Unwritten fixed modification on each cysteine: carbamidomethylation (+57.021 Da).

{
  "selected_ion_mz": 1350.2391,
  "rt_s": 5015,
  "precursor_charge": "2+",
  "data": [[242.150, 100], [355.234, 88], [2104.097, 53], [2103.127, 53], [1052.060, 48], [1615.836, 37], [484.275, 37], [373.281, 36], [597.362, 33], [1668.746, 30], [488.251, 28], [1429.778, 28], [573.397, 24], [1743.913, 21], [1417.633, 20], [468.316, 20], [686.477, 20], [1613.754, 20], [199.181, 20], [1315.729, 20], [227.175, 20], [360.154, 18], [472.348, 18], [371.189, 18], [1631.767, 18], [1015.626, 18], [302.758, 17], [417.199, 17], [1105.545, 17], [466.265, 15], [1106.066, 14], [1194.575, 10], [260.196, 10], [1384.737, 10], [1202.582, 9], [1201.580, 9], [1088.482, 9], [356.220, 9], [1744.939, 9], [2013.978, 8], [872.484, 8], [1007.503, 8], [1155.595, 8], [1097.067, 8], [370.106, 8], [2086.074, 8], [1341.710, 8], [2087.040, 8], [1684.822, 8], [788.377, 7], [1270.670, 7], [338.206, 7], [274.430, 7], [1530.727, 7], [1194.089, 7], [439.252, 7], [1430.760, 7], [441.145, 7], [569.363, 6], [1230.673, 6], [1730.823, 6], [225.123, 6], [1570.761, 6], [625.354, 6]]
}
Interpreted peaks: {"242.150": "b2", "355.234": "b3", "2103.127": "y18", "1052.060": "y18 2+", "484.275": "int QLLE", "373.281": "y3", "597.362": "b5", "488.251": "int PFDK", "1429.778": "y13", "573.397": "y5", "468.316": "b4", "686.477": "y6", "199.181": "int LL-CO", "1315.729": "y12", "227.175": "int LL", "360.154": "int PFD", "472.348": "y4", "1015.626": "y9", "1105.545": "b19-H2O 2+", "1106.066": "b19-NH3 2+", "260.196": "y2", "1384.737": "b11", "356.220": "int LLE", "2013.978": "b17", "872.484": "y15 2+", "1007.503": "b17 2+", "1155.595": "b20-NH3 2+", "2086.074": "y18-NH3", "1341.710": "prec-NH3 2+", "1684.822": "b14", "1270.670": "b10", "338.206": "b3-NH3", "569.363": "a5", "225.123": "b2-NH3"}
Best match: LQLLEPFDKWNGQDLTDLTVLIK [0.99]
Mods: none
Molecular formula: C125H199N29O37
Error: +2.0 ppm
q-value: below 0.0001
Order not fixed by the main ion series: L1-Q2, P6-D8, K9-W10, G12-D14, L15-D17, I22-K23

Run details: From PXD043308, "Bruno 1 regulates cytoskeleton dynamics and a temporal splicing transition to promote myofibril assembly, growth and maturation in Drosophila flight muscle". The sample analysed here came from Drosophila melanogaster. Experimental condition: material: flight muscle. The protease here was trypsin. Measured on Q Exactive HF (HCD).